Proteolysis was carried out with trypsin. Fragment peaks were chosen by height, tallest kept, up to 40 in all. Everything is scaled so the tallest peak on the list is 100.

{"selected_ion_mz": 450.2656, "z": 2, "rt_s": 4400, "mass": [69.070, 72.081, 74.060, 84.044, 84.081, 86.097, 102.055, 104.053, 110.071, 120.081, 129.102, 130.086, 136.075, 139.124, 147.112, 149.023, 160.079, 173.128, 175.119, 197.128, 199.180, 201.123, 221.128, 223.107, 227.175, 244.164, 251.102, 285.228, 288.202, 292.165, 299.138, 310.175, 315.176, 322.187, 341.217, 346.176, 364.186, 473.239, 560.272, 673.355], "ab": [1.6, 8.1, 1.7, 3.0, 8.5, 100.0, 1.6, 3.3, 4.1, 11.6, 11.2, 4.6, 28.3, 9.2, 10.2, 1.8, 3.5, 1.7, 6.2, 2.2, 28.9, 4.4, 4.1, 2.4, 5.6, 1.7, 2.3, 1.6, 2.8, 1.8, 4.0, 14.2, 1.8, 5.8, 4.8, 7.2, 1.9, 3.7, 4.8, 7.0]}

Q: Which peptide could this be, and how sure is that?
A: LILSYYK
Confidence: firm

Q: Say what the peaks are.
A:
147.11: y1
310.18: y2
473.24: y3
560.27: y4
673.36: y5
227.18: b2
129.10: y1-H2O
130.09: y1-NH3
292.17: y2-H2O
199.18: a2
173.13: int. LS-CO
201.12: int. LS
223.11: int. SY-CO
251.10: int. SY
346.18: int. LSY-H2O
364.19: int. LSY
84.08: immonium K-NH3
86.10: immonium L/I
136.08: immonium Y

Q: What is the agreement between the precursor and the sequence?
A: The computed m/z is 450.2655; the error is therefore +0.3 ppm.

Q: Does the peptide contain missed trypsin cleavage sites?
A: Missed cleavages: none.

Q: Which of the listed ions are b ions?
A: b2.

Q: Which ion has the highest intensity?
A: The peak at m/z 86.097 is the ion immonium L/I, which here means the immonium ion of leucine or isoleucine.